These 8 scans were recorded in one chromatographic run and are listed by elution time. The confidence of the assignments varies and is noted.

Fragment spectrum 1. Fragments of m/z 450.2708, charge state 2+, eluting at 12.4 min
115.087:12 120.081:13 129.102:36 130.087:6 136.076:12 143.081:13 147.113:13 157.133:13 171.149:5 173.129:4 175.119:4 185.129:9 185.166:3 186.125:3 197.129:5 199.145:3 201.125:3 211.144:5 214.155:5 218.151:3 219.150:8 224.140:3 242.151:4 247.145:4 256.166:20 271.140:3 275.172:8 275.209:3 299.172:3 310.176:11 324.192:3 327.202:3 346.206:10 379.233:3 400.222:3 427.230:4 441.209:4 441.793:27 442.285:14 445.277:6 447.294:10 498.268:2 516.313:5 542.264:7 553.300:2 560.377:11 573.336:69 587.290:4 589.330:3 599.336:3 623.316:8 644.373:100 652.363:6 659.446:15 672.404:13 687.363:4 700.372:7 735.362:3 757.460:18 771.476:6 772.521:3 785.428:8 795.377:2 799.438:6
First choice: AAIAGAVAGAK [0.99]
Interpreted peaks:
  115.087 a2
  129.102 y1-H2O
  130.087 y1-NH3
  143.081 b2
  147.113 y1
  157.133 internal AI-CO
  185.129 internal AI
  201.125 y2-NH3
  218.151 y2
  242.151 internal IAG
  256.166 b3
  275.172 y3
  299.172 internal AGAV
  327.202 b4
  346.206 y4
  379.233 y9++
  445.277 y5
  516.313 y6
  573.336 y7
  644.373 y8
  757.460 y9

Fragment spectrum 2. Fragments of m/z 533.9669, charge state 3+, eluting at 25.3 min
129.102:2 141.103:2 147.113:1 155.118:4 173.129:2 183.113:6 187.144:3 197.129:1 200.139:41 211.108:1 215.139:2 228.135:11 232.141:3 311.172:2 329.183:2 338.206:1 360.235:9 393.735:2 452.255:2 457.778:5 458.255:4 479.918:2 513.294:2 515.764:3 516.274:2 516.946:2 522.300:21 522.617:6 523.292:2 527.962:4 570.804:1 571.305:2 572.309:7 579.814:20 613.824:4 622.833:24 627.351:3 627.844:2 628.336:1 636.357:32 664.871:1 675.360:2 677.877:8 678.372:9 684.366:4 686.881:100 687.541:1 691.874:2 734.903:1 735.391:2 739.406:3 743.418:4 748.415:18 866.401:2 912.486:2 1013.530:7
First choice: NLTLDEGLRLDGRK [0.99]
Interpreted peaks:
  129.102 y1-H2O
  147.113 y1
  187.144 internal LT-CO
  197.129 internal LT-H2O
  200.139 a2
  211.108 b2-NH3
  215.139 internal LT
  228.135 b2
  311.172 b3-H2O
  329.183 b3
  360.235 y3
  457.778 y8++
  458.255 y12+++
  513.294 y9-H2O++
  522.300 y9++
  527.962 p-H2O+++
  570.804 y10-H2O++
  571.305 y10-NH3++
  579.814 y10++
  627.351 y11-H2O++
  627.844 y11-NH3++
  636.357 y11++
  677.877 y12-H2O++
  678.372 y12-NH3++
  686.881 y12++
  734.903 y13-NH3++
  743.418 y13++

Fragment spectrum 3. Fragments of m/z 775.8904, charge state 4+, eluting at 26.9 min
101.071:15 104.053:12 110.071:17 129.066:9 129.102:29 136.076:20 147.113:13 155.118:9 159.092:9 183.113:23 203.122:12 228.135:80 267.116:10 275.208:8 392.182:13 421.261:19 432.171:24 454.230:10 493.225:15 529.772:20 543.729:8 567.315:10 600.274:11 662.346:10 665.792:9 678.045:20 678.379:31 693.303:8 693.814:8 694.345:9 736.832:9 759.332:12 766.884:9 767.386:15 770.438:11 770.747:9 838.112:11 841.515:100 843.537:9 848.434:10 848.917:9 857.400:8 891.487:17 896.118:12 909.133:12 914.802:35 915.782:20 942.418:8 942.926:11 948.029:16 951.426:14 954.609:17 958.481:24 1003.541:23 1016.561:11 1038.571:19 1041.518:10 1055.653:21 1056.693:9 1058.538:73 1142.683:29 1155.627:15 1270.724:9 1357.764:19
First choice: GAVMGC[+71.0371]SNPHPHGQIWSQSTLPNEILKK [0.90]
Interpreted peaks:
  101.071 a2
  104.053 immonium M
  110.071 immonium H
  129.066 b2
  129.102 y1-H2O
  147.113 y1
  159.092 immonium W
  228.135 b3
  275.208 y2
  421.261 y7++
  454.230 internal LPNE
  567.315 internal PNEIL
  770.747 y20+++
  841.515 y7
  914.802 y24+++
  954.609 y8
  958.481 y25+++
  1038.571 y18++
  1055.653 y9
  1142.683 y10
  1155.627 y20++
  1270.724 y11
  1357.764 y12

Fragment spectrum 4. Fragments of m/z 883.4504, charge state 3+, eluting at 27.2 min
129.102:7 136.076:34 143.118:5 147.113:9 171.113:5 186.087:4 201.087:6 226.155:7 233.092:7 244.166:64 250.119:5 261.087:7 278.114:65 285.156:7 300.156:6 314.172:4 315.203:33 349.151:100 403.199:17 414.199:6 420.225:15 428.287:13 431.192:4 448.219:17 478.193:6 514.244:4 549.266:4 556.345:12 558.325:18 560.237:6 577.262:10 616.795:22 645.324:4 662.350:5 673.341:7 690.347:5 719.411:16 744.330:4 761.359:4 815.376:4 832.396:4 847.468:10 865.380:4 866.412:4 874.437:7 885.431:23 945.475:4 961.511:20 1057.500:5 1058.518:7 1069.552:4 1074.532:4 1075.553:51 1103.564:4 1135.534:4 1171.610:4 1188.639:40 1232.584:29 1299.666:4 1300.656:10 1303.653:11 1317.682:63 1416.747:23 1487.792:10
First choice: EAIAELQEKGYAIPSYPDDPKDAK [0.90]
Interpreted peaks:
  129.102 y1-H2O
  136.076 immonium Y
  147.113 y1
  201.087 b2
  314.172 b3
  420.225 internal KGYA
  558.325 y5
  560.237 internal PSYPD
  616.795 y11++
  874.437 y16-NH3++
  885.431 y8
  1069.552 b10
  1135.534 y10
  1232.584 y11
  1303.653 b12
  1416.747 b13

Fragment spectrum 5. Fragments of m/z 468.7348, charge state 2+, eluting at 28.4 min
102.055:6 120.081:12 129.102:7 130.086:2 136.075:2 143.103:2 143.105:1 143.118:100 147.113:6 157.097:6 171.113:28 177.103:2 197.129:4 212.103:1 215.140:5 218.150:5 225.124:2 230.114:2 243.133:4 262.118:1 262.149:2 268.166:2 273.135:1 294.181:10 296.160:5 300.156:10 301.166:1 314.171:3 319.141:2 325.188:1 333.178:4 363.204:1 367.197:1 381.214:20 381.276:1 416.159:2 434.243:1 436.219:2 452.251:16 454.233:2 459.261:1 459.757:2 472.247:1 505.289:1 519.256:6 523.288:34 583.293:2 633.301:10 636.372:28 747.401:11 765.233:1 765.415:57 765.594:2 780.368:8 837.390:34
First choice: VGFNWDAK [0.99]
Interpreted peaks:
  120.081 immonium F
  129.102 a2
  130.086 y1-NH3
  147.113 y1
  157.097 b2
  218.150 y2
  319.141 internal GFN
  333.178 y3
  416.159 internal NWD
  519.256 y4
  633.301 y5
  780.368 y6
  837.390 y7
Probable second peptide in the scan: GIELAASFK/2 at m/z 468.27, with b2 171.113, y2 294.181, b3 300.156, y3 381.214, y4 452.251, y5 523.288, y6 636.372, y7 765.415

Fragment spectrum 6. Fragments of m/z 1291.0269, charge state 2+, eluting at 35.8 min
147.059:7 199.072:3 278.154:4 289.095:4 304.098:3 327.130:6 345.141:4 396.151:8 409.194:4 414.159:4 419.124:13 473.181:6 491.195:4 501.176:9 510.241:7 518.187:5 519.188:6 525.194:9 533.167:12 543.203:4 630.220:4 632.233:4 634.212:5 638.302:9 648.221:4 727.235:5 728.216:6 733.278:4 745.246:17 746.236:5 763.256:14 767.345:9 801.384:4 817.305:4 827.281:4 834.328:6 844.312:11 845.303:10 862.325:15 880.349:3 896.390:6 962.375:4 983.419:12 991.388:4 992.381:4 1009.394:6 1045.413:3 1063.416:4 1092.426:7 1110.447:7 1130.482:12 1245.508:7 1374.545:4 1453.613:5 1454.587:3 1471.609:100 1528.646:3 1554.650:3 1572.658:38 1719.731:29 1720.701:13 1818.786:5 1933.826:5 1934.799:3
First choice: ETNC[+71.0371]EDVFTPEDFSEEQTMMK [0.90]
Interpreted peaks:
  278.154 y2
  289.095 internal NC[+71.0371]
  304.098 internal C[+71.0371]E
  327.130 b3-H2O
  345.141 b3
  409.194 y3
  419.124 internal C[+71.0371]ED
  491.195 a4
  501.176 b4-H2O
  510.241 y4
  519.188 b4
  533.167 internal NC[+71.0371]ED
  630.220 b5-H2O
  638.302 y5
  745.246 b6-H2O
  746.236 b6-NH3
  763.256 b6
  767.345 y6
  834.328 a7
  844.312 b7-H2O
  845.303 b7-NH3
  862.325 b7
  896.390 y7
  983.419 y8
  991.388 b8-H2O
  1009.394 b8
  1092.426 b9-H2O
  1110.447 b9
  1130.482 y9
  1245.508 y10
  1374.545 y11
  1453.613 y12-H2O
  1454.587 y12-NH3
  1471.609 y12
  1554.650 y13-H2O
  1572.658 y13
  1719.731 y14
  1818.786 y15
  1933.826 y16

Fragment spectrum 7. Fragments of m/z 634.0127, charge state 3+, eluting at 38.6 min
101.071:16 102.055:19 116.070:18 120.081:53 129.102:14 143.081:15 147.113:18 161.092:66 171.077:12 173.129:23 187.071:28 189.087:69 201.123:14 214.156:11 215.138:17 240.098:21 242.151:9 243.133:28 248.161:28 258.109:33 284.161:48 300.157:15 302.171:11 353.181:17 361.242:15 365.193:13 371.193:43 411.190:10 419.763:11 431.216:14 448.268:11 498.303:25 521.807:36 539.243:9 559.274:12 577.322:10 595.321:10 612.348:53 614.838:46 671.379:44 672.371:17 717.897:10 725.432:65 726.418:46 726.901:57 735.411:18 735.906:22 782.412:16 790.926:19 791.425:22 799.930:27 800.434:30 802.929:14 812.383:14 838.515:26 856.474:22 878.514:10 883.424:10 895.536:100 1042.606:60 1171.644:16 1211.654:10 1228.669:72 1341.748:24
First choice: TSLEQLGEFGLINHLTK [0.99]
Interpreted peaks:
  101.071 immonium Q
  102.055 immonium E
  116.070 y2-NH3++
  120.081 immonium F
  129.102 y1-H2O
  147.113 y1
  161.092 a2
  171.077 b2-H2O
  173.129 internal SL-CO
  187.071 internal GE
  189.087 b2
  201.123 internal SL
  214.156 internal QL-CO
  215.138 internal LT
  240.098 internal EQ-H2O
  242.151 internal QL
  243.133 internal LE
  248.161 y2
  258.109 internal EQ
  284.161 b3-H2O
  300.157 internal LGE
  302.171 b3
  353.181 internal LEQ-H2O
  361.242 y3
  365.193 internal INH
  371.193 internal LEQ
  419.763 y7++
  431.216 b4
  448.268 y8++
  498.303 y4
  521.807 y9++
  559.274 b5
  577.322 y10-H2O++
  595.321 y5-NH3
  612.348 y5
  614.838 y11++
  671.379 y12++
  725.432 y6
  726.901 y13-NH3++
  735.411 y13++
  790.926 y14-H2O++
  791.425 y14-NH3++
  799.930 y14++
  800.434 y14++ isotope
  838.515 y7
  856.474 y15++
  878.514 y8-NH3
  895.536 y8
  1042.606 y9
  1171.644 y10
  1211.654 y11-NH3
  1228.669 y11
  1341.748 y12

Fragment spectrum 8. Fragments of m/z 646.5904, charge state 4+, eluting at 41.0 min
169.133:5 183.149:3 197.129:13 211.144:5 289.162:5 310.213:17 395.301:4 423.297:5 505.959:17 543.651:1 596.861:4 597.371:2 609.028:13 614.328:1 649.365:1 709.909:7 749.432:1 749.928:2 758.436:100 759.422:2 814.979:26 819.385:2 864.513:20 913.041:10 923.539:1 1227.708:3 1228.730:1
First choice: HLSDKDEWLRNDQLALFDVLR [0.60]
Interpreted peaks:
  649.365 y5
  819.385 b13++

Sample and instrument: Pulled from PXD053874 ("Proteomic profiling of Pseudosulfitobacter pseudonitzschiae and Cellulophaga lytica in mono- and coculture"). The study's record names Cellulophaga lytica and Pseudosulfitobacter pseudonitzschiae. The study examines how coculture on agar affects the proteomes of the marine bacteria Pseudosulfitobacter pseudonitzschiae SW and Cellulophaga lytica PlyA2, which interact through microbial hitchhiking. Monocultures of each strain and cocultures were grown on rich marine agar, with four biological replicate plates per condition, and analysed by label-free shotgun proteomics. Sample details: material: cells from agar colonies; medium: RMAR agar (1.2% agar). Peptides were generated by digestion with trypsin. Fragmentation was carried out by HCD, with Orbitrap Exploris 480 as the instrument.